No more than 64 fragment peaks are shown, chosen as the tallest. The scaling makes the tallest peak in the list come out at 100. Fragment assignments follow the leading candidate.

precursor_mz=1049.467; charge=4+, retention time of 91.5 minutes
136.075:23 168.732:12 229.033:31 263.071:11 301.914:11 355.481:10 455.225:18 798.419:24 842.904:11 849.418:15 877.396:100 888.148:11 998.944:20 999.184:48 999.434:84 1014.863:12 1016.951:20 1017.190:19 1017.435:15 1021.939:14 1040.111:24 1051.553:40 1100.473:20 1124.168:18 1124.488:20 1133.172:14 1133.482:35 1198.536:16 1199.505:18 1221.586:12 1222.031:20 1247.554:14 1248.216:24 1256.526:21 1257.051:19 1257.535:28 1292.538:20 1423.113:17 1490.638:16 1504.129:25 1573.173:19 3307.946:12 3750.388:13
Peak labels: 455.225 [y(4)+]; 798.419 [y(7)+]; 1051.553 [y(10)+]; 877.396 [b(14)++]; 1256.526 [b(21)++]; 1504.129 [b(25)++]; 1133.172 [b(29)+++]; 1198.536 [b(31)+++]; 1247.554 [b(32)+++]; 1133.482 [b(9)-NH3+]; 136.075 [imm. Y]
Best hit: [Acetyl]-ALLC[Carbamidomethyl]YNRGC[Carbamidomethyl]GQRFDPETNSDDAC[Carbamidomethyl]TYHPGVPVFHDAL [60%]
Neutral mass: 4193.839 Da

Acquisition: In terms of species, the sample is from Homo sapiens. Sample conditions: material: frontal cortex; clinical group: Alzheimer's disease. The enzyme used for digestion was Lys-N. Setup: Orbitrap Eclipse, HCD.